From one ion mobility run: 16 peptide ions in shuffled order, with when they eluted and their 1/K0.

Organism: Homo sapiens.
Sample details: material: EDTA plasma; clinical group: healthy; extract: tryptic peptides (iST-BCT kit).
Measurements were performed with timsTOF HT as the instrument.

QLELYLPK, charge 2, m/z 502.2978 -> 1/K0 0.865, RT 48.3 min
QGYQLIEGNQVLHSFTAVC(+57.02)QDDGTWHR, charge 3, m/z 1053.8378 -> 1/K0 1.142, RT 50.2 min
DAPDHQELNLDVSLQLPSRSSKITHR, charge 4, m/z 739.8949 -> 1/K0 0.962, RT 46.3 min
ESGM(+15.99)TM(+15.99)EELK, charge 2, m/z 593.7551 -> 1/K0 0.897, RT 9.2 min
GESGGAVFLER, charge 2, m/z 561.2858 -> 1/K0 0.868, RT 34.4 min
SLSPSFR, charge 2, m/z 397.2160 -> 1/K0 0.771, RT 25.6 min
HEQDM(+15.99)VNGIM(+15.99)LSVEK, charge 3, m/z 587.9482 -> 1/K0 0.878, RT 36.1 min
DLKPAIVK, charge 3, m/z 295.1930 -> 1/K0 0.673, RT 23.8 min
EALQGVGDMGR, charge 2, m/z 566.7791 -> 1/K0 0.889, RT 28.7 min
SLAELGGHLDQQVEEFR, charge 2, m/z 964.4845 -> 1/K0 1.201, RT 48.2 min
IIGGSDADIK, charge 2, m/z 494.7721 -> 1/K0 0.855, RT 21.6 min
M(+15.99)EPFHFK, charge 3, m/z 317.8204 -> 1/K0 0.676, RT 26.5 min
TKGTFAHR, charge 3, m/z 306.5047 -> 1/K0 0.660, RT 2.6 min
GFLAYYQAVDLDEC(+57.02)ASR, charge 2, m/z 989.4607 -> 1/K0 1.176, RT 50.8 min
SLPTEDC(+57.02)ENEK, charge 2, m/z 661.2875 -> 1/K0 0.929, RT 13.0 min
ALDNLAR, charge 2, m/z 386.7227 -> 1/K0 0.768, RT 19.3 min